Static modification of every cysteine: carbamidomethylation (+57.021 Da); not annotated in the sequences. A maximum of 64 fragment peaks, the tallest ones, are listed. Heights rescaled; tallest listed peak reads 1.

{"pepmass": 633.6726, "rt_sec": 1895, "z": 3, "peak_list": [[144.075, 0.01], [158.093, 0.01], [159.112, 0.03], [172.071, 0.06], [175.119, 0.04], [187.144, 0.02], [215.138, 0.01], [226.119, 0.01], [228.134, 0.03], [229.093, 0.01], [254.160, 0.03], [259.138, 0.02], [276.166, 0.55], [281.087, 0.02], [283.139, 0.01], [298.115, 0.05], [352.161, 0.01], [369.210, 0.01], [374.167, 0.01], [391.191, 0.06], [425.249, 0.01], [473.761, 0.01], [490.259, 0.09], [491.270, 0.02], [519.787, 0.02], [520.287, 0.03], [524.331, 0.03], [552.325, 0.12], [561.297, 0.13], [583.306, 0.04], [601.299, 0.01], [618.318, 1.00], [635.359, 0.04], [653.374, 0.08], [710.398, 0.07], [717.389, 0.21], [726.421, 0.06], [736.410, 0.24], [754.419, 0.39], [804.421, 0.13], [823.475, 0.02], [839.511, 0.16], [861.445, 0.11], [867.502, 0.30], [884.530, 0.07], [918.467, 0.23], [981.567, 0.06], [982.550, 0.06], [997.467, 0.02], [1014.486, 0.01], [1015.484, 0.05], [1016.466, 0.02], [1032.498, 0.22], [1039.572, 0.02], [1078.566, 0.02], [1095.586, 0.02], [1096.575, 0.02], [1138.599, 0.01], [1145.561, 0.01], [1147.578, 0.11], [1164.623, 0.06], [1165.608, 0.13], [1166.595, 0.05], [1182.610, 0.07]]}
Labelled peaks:
| m/z | ion |
|---|---|
| 175.119 | y1 +R |
| 276.166 | y2 +T |
| 391.191 | y3 +D |
| 490.259 | y4 +V |
| 561.297 | y5 +A |
| 618.318 | y6 +G |
| 717.389 | y7 +V |
| 804.421 | y8 +S |
| 861.445 | y9 +G |
| 918.467 | y10 +G |
| 1032.498 | y11 +N |
| 254.160 | b2 +RP |
| 552.325 | b5 +QGI |
| 653.374 | b6 +T |
| 754.419 | b7 +T |
| 867.502 | b8 +I |
| 491.270 | b9++ +N |
| 519.787 | b10++ +G |
| 1095.586 | b11 +G |
| 1182.610 | b12 +S |
| 158.093 | y1-NH3 |
| 259.138 | y2-NH3 |
| 374.167 | y3-NH3 |
| 601.299 | y6-NH3 |
| 1014.486 | y11-H2O |
| 1015.484 | y11-NH3 |
| 635.359 | b6-H2O |
| 736.410 | b7-H2O |
| 425.249 | b8-H2O++ |
| 1078.566 | b11-NH3 |
| 1164.623 | b12-H2O |
| 1165.608 | b12-NH3 |
| 583.306 | b12-NH3++ |
| 524.331 | a5 |
| 726.421 | a7 |
| 839.511 | a8 |
| 144.075 | internal NG-CO |
| 172.071 | internal NG |
| 187.144 | internal IT-CO |
| 215.138 | internal IT |
| 226.119 | internal PQ |
| 228.134 | internal IN |
| 229.093 | internal NGG |
| 283.139 | internal PQG |
Candidate: RPQGITTINGGSVGAVDTR (0.99)
Modifications: none
Matched intensity: 87%
Bonds covered: 15 of 18
From protein: Zn(2)-C6 fungal-type domain-containing protein (SMACR_09436, A0A8S8ZFT0)
Protein's organism: Sordaria macrospora
Measured neutral mass: 1897.996 Da
Residues whose order the peaks leave open: R1-P2, Q3-I5

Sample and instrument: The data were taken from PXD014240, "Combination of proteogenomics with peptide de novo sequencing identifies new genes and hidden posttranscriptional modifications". Source species: Sordaria macrospora. Conditions of this sample: strain: R19027 (wild type); genotype: wild type; genome: PRJNA391581; material: mycelium; time: 7 days; medium: BMM liquid medium; method: trypsin digestion, pH 8. Protease used: trypsin.